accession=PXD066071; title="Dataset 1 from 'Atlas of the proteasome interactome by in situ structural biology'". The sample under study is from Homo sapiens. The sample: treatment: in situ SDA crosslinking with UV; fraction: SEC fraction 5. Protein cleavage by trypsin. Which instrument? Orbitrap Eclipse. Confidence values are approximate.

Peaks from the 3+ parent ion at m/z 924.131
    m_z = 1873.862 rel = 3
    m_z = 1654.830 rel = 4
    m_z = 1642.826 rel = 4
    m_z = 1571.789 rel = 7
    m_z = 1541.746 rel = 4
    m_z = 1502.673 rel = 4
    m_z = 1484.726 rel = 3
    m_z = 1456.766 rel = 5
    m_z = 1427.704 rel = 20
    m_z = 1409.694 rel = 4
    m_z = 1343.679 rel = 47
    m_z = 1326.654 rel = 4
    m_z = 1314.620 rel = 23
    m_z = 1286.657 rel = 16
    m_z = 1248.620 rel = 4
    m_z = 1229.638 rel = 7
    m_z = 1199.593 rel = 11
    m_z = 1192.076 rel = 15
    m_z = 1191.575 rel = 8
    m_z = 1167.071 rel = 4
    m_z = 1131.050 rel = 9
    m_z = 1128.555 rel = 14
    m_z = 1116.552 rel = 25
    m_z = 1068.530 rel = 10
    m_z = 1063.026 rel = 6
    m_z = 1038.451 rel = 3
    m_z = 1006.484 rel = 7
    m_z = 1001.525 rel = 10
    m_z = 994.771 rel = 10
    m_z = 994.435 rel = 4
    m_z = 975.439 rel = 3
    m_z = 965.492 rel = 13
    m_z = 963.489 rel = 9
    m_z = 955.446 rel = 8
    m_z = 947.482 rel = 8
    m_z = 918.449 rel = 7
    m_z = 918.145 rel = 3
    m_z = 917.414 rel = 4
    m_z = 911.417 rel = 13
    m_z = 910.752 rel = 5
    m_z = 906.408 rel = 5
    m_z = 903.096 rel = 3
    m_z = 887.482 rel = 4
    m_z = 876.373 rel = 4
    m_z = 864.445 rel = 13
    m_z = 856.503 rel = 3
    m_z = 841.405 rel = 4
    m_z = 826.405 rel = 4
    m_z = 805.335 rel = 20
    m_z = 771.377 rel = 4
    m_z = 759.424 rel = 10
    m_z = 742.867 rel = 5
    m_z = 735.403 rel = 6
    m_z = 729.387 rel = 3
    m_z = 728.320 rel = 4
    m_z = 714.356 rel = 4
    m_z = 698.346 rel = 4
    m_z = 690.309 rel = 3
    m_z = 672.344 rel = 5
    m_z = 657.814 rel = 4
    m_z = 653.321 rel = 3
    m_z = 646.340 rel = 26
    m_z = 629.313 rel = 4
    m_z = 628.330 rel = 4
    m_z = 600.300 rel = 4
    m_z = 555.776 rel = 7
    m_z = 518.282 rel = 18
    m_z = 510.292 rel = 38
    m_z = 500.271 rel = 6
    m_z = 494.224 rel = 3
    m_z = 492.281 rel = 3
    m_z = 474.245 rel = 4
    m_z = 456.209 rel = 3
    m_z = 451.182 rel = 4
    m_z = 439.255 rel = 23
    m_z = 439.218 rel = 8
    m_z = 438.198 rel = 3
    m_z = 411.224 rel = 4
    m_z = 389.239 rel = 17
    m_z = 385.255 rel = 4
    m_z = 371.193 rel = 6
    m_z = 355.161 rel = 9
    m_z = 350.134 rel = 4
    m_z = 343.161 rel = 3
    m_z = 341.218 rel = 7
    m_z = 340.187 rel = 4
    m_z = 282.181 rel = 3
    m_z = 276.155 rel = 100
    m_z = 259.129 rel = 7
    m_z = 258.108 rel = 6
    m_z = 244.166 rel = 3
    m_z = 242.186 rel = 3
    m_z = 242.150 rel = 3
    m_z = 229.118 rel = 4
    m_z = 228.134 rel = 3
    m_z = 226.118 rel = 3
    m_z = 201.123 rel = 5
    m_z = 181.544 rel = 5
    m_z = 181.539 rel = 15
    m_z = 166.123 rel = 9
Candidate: GVALADFNRDGKVDIVYGNWNGPHR - low, 60%
Observed mass: 2769.371 Da
Peak assignments:
m/z 228.13: b3
m/z 341.22: b4
m/z 600.30: y10^2
m/z 672.34: b13^2
m/z 714.36: y12^2
m/z 771.38: b8-NH3
m/z 918.15: precursor-H2O^3
m/z 918.45: precursor-NH3^3
m/z 1116.55: b11
m/z 1199.59: y10
m/z 1326.65: b13-NH3
m/z 1409.69: y12-H2O
m/z 1427.70: y12
m/z 1571.79: b15
m/z 1654.83: y14